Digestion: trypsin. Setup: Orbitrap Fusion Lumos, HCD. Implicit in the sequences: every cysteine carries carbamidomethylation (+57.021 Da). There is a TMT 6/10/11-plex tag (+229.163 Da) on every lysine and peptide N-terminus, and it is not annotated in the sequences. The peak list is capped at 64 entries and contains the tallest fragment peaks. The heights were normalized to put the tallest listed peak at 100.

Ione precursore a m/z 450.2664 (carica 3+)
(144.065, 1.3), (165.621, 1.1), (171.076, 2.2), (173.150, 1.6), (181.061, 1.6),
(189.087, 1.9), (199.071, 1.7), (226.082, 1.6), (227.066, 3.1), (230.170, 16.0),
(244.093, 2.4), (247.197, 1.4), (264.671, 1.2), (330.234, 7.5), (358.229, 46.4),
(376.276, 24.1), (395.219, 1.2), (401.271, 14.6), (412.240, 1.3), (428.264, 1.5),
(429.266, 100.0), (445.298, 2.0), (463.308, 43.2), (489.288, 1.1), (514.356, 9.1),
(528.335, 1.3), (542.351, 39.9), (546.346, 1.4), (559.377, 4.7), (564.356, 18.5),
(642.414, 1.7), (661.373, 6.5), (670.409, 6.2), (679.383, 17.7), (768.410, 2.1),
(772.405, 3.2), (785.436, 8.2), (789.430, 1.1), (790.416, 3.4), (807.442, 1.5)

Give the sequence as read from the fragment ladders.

The precursor's neutral mass is 1347.777 Da, given m/z 450.2664 and charge 3+.

Reading from the C-terminal end, the y series starts at water plus a proton (19.018):
y1 376.276: +357.258 = K(+229.16)
y2 463.308: +87.032 = S
y3 564.356: +101.048 = T
y4 679.383: +115.027 = D
y5 807.442: +128.059 = Q
Interval from the last y ion to the full peptide (MH+): 541.34 = a gap that this step does not resolve

b series, read from the N-terminus, beginning at a proton (1.007):
b1 358.229: +357.222 = Q with the terminal +229.16
b2 429.266: +71.037 = A
b3 542.351: +113.085 = L/I
b4 670.409: +128.058 = Q
b5 785.436: +115.027 = D
Gap between the last b ion and the whole peptide (MH+, less water): 545.34 = a gap that this step does not resolve

It matches QALQDTSK, which is 1347.776 Da by calculation. The steps do not tell L from I, so the letters chosen there are not shown by the ladders.

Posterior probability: 99%
Matched peaks: {"376.276": "y1", "463.308": "y2", "564.356": "y3", "679.383": "y4", "807.442": "y5", "358.229": "b1", "429.266": "b2", "542.351": "b3", "670.409": "b4", "785.436": "b5", "445.298": "y2-H2O", "546.346": "y3-H2O", "661.373": "y4-H2O", "789.430": "y5-H2O", "790.416": "y5-NH3", "395.219": "y5-H2O++", "412.240": "b2-NH3", "768.410": "b5-NH3", "330.234": "a1", "401.271": "a2", "514.356": "a3", "642.414": "a4", "171.076": "internal TS-H2O", "189.087": "internal TS", "244.093": "internal QD", "230.170": "whole tag"}